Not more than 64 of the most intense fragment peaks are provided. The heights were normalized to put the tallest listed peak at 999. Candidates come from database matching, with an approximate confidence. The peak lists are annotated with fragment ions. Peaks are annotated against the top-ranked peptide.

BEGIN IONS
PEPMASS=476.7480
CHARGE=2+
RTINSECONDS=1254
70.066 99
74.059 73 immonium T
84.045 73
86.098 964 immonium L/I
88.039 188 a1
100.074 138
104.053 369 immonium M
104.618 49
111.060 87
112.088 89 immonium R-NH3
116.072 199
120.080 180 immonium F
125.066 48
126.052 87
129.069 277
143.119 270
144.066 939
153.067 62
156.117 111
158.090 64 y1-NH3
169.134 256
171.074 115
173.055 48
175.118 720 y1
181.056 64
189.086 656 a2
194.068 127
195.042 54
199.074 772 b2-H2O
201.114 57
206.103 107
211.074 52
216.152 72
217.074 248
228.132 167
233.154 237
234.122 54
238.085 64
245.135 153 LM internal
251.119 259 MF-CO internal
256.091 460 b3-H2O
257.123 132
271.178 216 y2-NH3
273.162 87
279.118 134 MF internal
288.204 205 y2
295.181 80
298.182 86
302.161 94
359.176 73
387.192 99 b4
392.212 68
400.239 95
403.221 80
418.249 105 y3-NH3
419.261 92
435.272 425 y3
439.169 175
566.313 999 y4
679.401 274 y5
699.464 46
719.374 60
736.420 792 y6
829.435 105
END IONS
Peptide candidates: {"DTGLMFLR": "99%"}
Chemical formula: C42H69N11O12S
Theoretical neutral mass: 951.4848 Da
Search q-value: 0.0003
From protein: EF-hand domain-containing family member C2 (412641, A0A7M7R7W9)
Location: 265-272
Taxon: Apis mellifera
Precursor neutral mass: 951.481 Da
Residues the ladder does not order: D1-T2

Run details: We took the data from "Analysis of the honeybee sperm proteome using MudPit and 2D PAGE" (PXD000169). The sample was taken from Apis mellifera. Recorded for this sample: material: sperm; time: adult male, 2-3 weeks after emergence; method: MudPIT, strong cation exchange then C18, Agilent QTOF. Proteolysis was carried out with trypsin.